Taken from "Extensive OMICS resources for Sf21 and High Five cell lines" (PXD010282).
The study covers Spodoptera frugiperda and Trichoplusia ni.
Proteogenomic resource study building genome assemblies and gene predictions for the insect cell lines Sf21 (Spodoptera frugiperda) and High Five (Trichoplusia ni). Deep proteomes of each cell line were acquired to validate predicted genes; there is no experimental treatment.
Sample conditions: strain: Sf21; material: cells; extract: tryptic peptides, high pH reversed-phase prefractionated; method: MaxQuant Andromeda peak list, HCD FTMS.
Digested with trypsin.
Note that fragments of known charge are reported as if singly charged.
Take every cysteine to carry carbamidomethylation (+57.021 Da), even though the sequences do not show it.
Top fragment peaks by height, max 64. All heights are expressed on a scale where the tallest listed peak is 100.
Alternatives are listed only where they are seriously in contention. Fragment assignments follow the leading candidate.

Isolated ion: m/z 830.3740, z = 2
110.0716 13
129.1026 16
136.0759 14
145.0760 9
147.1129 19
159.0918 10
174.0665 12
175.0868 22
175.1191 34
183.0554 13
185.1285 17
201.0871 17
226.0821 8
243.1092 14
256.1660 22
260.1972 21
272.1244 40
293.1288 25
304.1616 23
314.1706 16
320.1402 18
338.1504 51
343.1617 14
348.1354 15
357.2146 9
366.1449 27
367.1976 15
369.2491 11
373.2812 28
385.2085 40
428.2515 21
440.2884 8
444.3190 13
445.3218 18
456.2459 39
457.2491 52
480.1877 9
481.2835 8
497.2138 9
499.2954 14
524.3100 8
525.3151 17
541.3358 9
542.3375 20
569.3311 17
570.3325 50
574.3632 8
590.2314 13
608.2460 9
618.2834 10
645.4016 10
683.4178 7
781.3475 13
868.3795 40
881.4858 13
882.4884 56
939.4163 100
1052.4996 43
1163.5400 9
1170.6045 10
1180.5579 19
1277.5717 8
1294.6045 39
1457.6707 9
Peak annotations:
175.12  y1 +R
304.16  y2 +E
618.28  y5 +NAE
781.35  y6 +Y
868.38  y7 +S
939.42  y8 +A
1052.50  y9 +I
1180.56  y10 +Q
1294.60  y11 +N
1457.67  y12 +Y
366.14  b2 +W[+15.9949]Y
480.19  b3 +N
608.25  b4 +Q
1163.54  y10-NH3
1277.57  y11-NH3
348.14  b2-H2O
590.23  b4-H2O
175.09  a1
338.15  a2
136.08  imm(Y)
159.09  imm(W)
Peptide: W[+15.9949]YNQIASYNAEER, 90%
Modifications: oxidation on W1; Molecular formula: C73H102N20O25; Calculated mass: 1658.7325 Da; Precursor mass error: +0.6 ppm; Share of listed intensity explained: 39%; Bond coverage: 10 of 12; Protein: Elongation factor 1-beta' (LOC118271654, A0A2H1WH12); Protein positions: 55-67; Organism: Spodoptera frugiperda; Measured neutral mass: 1658.733 Da; Residues whose order the peaks leave open: N9-E11